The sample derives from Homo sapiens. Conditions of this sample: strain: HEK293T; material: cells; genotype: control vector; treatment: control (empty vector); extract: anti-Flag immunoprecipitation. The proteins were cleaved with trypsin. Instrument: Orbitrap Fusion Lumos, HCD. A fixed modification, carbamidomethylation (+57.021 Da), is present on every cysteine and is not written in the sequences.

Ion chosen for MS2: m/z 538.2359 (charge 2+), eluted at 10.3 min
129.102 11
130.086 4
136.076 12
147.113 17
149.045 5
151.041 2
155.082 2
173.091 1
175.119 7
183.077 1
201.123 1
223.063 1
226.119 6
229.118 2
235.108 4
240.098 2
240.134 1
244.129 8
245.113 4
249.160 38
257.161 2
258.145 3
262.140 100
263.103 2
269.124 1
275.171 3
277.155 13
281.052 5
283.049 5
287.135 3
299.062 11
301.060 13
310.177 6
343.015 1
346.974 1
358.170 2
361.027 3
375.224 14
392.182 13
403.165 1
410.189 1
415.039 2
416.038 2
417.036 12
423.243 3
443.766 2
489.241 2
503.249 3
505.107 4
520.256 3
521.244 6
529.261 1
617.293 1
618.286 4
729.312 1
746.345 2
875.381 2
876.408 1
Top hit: EAEQENEAR, probable, 90%
Modifications: none | Elemental formula: C41H66N14O20 | Calculated monoisotopic mass: 1074.4578 Da | Share of listed intensity explained: 6% | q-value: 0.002 | Protein match: Formin-like protein 3 (FMNL3, Q8IVF7) | Precursor neutral mass: 1074.457 Da
Assignments:
- y1, 175.119
- y5, 618.286
- y7, 875.381
- y4, 489.241
- y6, 746.345
- y3-NH3, 358.170
- y6-NH3, 729.312
- a2, 173.091
- b2-H2O, 183.077